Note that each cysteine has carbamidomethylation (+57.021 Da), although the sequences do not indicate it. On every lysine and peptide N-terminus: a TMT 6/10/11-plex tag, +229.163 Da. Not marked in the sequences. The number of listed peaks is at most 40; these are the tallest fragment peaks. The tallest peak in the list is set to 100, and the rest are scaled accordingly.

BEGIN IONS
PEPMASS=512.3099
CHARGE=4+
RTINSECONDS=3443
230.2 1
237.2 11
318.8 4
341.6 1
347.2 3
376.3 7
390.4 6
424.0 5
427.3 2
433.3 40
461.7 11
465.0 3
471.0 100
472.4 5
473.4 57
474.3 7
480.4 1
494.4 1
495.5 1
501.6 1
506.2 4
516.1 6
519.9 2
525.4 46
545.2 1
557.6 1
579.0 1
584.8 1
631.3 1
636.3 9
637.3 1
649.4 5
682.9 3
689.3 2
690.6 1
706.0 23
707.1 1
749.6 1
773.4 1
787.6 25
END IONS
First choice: LTTHKEELYPK
Posterior probability: 0.99
Next best: -
Elemental formula: C86[13C]12H159N18[15N]3O25 | Calculated monoisotopic mass: 2045.2130 Da | Precursor mass error: -1.2 ppm | Intensity explained: 84% | Bond coverage: 5 of 10 | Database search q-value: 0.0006 | Measured neutral mass: 2045.210 Da | Order not shown by the fragments: L1-H4, K5-E7
Assigned peaks:
y1+ 376.3
y2+ 473.4
y2++ 237.2
y3+ 636.3
y3++ 318.8
y7++ 682.9
b7++ 649.4
b7+++ 433.3
b8++ 706.0
b8+++ 471.0
b9++ 787.6
b9+++ 525.4
y2+ isotope 474.3
y3+ isotope 637.3

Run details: In terms of species, the sample is from Homo sapiens. The digest was prepared with trypsin. Fragment spectra were generated by CID and measured on Orbitrap Fusion Lumos. Low-resolution MS/MS; allow 0.5 m/z on fragment masses.